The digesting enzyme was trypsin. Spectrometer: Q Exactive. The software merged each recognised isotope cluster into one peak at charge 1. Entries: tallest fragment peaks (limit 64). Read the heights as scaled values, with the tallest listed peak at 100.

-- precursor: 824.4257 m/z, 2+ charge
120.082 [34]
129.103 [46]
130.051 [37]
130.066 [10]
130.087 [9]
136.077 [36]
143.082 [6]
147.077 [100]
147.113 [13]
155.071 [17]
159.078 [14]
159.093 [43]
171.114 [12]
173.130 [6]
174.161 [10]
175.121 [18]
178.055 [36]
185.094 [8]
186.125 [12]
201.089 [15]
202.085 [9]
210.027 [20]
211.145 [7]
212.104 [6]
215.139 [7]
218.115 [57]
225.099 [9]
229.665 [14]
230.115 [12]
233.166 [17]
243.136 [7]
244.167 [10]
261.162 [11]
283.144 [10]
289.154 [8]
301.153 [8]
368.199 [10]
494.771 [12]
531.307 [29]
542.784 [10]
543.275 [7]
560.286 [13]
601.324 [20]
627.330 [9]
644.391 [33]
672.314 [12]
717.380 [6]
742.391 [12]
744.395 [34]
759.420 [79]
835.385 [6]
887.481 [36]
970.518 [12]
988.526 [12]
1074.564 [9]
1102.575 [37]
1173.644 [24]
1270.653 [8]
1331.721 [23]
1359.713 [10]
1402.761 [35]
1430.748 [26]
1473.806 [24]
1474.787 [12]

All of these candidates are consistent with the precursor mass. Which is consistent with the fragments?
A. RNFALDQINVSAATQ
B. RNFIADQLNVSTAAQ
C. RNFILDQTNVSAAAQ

C, which is RNFILDQTNVSAAAQ. A count of matched b and y ions gives 2 for A, 7 for B and 13 for C.

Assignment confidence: near certain
Fragment ions:
| m/z | ion |
|---|---|
| 147.077 | y_1 |
| 759.420 | b_6 |
| 218.115 | y_2 |
| 1102.575 | b_9 |
| 130.051 | y_1-NH3 |
| 887.481 | b_7 |
| 1402.761 | a_13 |
| 120.082 | imm. F |
| 644.391 | b_5 |
| 531.307 | b_4 |
| 1430.748 | b_13 |
| 1331.721 | a_12 |
| 601.324 | b_10²⁺ |
| 233.166 | FI-CO internal |
| 201.089 | y_2-NH3 |
| 159.078 | SA internal |
| 742.391 | b_6-NH3 |
| 230.115 | QT internal |
| 494.771 | b_8²⁺ |
| 970.518 | b_8-H2O |
| 988.526 | b_8 |
| 261.162 | FI internal |
| 283.144 | NVS-H2O internal |
| 542.784 | b_9-H2O²⁺ |
| 1359.713 | b_12 |
| 301.153 | NVS internal |
| 1270.653 | b_11-H2O |
| 289.154 | y_3 |
| 543.275 | b_9-NH3²⁺ |
| 212.104 | QT-H2O internal |
| 143.082 | AA internal |